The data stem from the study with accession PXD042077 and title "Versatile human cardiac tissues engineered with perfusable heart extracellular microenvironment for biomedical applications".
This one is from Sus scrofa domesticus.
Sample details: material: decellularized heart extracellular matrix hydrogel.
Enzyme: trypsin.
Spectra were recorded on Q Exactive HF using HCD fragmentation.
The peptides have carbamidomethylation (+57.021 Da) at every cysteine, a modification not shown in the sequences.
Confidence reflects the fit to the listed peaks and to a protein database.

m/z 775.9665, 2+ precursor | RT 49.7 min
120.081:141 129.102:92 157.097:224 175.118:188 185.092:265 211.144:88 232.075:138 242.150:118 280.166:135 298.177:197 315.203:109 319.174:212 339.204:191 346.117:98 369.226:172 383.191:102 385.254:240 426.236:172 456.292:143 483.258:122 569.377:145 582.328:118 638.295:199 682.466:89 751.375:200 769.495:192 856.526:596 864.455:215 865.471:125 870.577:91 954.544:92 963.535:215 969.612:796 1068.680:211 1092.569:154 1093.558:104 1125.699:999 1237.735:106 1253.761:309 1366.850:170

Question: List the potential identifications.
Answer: SPLQGVLSSLLAPLR
Probability: 0.99

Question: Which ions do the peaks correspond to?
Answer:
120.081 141 ?
129.102 92 ?
157.097 224 a2
175.118 188 y1
185.092 265 b2
211.144 88 int. PL
232.075 138 ?
242.150 118 int. LQ
280.166 135 b3-H2O
298.177 197 b3
315.203 109 ?
319.174 212 ?
339.204 191 int. PLQ
346.117 98 ?
369.226 172 ?
383.191 102 ?
385.254 240 y3
426.236 172 b4
456.292 143 y4
483.258 122 b5
569.377 145 y5
582.328 118 b6
638.295 199 ?
682.466 89 y6
751.375 200 ?
769.495 192 y7
856.526 596 y8
864.455 215 ?
865.471 125 ?
870.577 91 ?
954.544 92 ?
963.535 215 ?
969.612 796 y9
1068.680 211 y10
1092.569 154 ?
1093.558 104 ?
1125.699 999 y11
1237.735 106 ?
1253.761 309 y12
1366.850 170 y13

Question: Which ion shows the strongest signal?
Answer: Assignment for m/z 1125.699: y11, i.e. the last 11 residues (GVLSSLLAPLR), charge 1+.

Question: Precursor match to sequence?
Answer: The calculated m/z is 775.9669, so the error is -0.5 ppm.

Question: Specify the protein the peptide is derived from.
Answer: Collagen alpha-3(VI) chain (COL6A3, A0A8D0XST9), residues 610 to 624; it is shared, with other genes numbering 97.